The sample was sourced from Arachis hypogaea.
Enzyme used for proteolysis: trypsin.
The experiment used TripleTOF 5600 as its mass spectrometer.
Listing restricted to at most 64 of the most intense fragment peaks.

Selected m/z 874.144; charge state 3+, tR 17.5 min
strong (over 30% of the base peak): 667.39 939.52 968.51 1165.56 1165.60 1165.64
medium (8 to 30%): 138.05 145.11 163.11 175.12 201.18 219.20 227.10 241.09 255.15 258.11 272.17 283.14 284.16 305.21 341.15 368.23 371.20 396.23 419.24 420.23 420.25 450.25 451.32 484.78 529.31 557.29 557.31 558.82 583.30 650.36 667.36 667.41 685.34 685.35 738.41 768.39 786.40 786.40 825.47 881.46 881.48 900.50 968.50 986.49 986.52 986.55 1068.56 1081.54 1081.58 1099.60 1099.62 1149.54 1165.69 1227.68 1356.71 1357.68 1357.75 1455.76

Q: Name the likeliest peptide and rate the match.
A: [iTRAQ8plex]-DHQTLSIQEVPENSAPGQLPR
Conf.: 99%

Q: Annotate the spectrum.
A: 175.12 = y(1), 272.17 = y(2), 667.39 = y(6), 738.41 = y(7), 825.47 = y(8), 939.52 = y(9), 1068.56 = y(10), 1165.60 = y(11), 583.30 = y(11) 2+, 968.51 = y(18) 2+, 420.23 = b(1), 685.35 = b(3), 786.40 = b(4), 450.25 = b(5) 2+, 986.52 = b(6), 1099.60 = b(7), 1227.68 = b(8), 1356.71 = b(9), 1455.76 = b(10), 255.15 = y(2)-NH3, 368.23 = y(3)-NH3, 650.36 = y(6)-NH3, 667.36 = b(3)-H2O, 768.39 = b(4)-H2O, 881.48 = b(5)-H2O, 1081.58 = b(7)-H2O, 968.50 = b(15)-H2O 2+, 529.31 = a(2), 227.10 = PE internal, 283.14 = PGQ internal, 341.15 = PEN internal

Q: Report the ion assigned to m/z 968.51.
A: The signal at m/z 968.51 is annotated y(18) 2+: the last 18 residues (TLSIQEVPENSAPGQLPR), charge 2+.

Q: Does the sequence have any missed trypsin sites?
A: Missed sites: 0.